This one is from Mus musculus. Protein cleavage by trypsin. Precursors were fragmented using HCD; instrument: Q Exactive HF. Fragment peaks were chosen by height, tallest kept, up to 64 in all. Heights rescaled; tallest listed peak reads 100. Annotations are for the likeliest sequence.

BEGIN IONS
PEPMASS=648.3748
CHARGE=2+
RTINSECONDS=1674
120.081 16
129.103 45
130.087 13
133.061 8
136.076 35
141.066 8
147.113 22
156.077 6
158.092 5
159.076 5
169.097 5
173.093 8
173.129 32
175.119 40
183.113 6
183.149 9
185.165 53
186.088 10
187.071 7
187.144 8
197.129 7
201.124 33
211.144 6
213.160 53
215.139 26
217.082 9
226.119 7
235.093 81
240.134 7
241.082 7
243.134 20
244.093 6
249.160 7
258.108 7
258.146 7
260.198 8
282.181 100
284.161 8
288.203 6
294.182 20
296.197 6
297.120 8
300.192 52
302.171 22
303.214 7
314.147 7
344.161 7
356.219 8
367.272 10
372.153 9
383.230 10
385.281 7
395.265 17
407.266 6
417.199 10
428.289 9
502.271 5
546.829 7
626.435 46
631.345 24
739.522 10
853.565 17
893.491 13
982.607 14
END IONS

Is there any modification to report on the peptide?
Modifications to report: none.

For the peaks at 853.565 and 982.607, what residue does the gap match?
Difference 129.042, in line with glutamate (E) (residue mass 129.043).

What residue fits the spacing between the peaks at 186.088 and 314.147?
Spacing 128.059 -> glutamine (Q), residue mass 128.059.

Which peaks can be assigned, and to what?
175.119 -> y1, 303.214 -> y2, 626.435 -> y5, 739.522 -> y6, 853.565 -> y7, 982.607 -> y8, 186.088 -> b2, 314.147 -> b3, 546.829 -> y9-H2O++, 297.120 -> b3-NH3, 158.092 -> a2

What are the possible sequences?
* ANQENLPILKR [99%]

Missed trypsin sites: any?
The chain stayed uncut after K10, which makes 1.

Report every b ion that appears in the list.
b2 and b3.

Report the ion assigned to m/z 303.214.
m/z: 303.214 | Ion: y2 | Description: the last 2 residues (KR), charge 1+

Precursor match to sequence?
The theoretical m/z is 648.3751, which gives an error of -0.5 ppm.